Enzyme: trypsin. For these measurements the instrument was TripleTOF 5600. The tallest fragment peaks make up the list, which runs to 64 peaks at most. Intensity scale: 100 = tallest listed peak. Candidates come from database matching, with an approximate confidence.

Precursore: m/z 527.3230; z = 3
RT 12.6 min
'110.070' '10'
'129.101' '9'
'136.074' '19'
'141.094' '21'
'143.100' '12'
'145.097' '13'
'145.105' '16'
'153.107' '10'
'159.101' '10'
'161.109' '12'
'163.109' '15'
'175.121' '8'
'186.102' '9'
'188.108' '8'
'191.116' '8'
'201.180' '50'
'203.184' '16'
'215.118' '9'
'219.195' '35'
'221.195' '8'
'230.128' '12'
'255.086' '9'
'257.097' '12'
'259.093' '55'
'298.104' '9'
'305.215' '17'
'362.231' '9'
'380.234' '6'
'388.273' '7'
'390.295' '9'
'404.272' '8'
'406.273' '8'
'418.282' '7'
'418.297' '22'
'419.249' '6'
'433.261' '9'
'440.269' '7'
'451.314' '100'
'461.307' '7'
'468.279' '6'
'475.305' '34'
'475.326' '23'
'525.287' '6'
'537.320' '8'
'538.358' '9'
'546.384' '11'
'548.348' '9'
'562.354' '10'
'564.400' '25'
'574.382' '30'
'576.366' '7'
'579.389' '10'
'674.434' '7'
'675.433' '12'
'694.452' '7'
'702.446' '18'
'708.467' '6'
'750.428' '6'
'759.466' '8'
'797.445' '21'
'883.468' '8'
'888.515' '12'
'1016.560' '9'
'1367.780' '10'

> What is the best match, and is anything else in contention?
(itraq8)-IGVQGEQLK(itraq8)
Posterior probability: 0.99

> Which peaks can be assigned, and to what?
cleaved tag 305.215; a1 390.295; b1 418.297; y1 451.314; b2 475.326; a3 546.384; y2 564.400; b3 574.382; y3-NH3 675.433; b4 702.446; b5 759.466; b6 888.515; b7 1016.560

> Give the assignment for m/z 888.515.
The peak at m/z 888.515 is the ion b6, which here means the first 6 residues (IGVQGE), charge 1+.

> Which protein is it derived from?
Beta-galactosidase (Ahy_B08g089198, A0A444XXM2), residues 587 to 595; the same sequence is also encoded elsewhere (other genes: 1).